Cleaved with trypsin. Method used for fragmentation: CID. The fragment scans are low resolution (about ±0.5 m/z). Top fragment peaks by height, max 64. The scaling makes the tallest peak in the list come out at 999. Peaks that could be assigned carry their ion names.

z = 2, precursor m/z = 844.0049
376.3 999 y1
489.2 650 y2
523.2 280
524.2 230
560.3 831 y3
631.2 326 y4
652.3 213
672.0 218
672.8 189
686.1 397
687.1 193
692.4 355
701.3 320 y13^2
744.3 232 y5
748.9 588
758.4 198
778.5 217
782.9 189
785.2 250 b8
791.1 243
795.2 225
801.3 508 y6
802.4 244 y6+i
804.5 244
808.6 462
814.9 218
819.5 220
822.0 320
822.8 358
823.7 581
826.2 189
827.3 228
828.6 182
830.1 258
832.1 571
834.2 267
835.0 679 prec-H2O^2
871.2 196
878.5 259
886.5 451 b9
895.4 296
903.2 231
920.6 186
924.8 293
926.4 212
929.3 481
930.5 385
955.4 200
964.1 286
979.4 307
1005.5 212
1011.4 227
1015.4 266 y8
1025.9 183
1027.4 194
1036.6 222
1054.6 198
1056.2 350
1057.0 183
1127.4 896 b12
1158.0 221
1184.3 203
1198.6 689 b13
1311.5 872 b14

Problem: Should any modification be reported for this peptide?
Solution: Yes, as follows: acetylation on the N-terminus and a TMT 6/10/11-plex tag on K15.

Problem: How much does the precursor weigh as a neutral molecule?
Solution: (m/z − 1.00728) × 2 = 1685.995 Da.

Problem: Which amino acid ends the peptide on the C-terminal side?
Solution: Lysine, K.

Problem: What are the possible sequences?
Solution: (+42.01)-MIATGGVITGLAALK(+229.16), probability 0.99

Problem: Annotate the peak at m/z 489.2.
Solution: m/z 489.2: y2, the last 2 residues (LK), charge 1+.